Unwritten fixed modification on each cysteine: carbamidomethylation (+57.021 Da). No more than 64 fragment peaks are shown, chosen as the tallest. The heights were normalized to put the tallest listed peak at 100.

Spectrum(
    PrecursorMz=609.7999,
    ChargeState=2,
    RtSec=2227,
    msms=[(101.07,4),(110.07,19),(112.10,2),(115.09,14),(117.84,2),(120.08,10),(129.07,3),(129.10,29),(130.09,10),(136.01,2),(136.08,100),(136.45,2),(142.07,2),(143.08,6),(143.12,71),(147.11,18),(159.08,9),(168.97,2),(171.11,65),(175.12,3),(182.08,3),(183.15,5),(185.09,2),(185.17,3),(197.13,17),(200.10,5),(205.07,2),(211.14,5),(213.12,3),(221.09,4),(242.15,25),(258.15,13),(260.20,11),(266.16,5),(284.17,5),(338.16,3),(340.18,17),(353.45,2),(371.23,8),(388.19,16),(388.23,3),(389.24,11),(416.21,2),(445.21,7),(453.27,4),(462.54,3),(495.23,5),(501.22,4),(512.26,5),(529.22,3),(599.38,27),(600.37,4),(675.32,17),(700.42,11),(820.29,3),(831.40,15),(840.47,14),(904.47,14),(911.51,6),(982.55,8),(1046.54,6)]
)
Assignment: (pyro)-QLYGVYNNHK
Probability correct: 99%
PTMs: cyclisation to pyroglutamate on the N-terminus; Chemical formula: C56H79N15O16; Cleavages seen: 6 of 9; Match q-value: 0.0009; Protein: Oligopeptidase F (pepF, S5ZZB5); Residues: 228-237; Residues whose order the peaks leave open: Q1-Y3
Fragment annotation: Imm-Q 101.07; Imm-H 110.07; y1-H2O+ 129.10; y1-NH3+ 130.09; Imm-Y 136.08; y1+ 147.11; a2+ 197.13; y2-H2O+ 266.16; y2+ 284.17; y5++ 338.16; b3+ 388.19; y7++ 416.21; b4+ 445.21; y4-NH3+ 495.23; y4+ 512.26; y5+ 675.32; y7+ 831.40
Another precursor seems to contribute: AVAAGM(ox)TPLELK, charge 2, m/z 608.84; its peaks: b2+ 171.11; b3+ 242.15; y2+ 260.20; y3+ 389.24; y5+ 599.38; y6+ 700.42

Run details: Conditions of this sample: organism: Treponema pedis; material: cell pellet. The enzyme used for digestion was trypsin. The mass spectrometer was Q Exactive.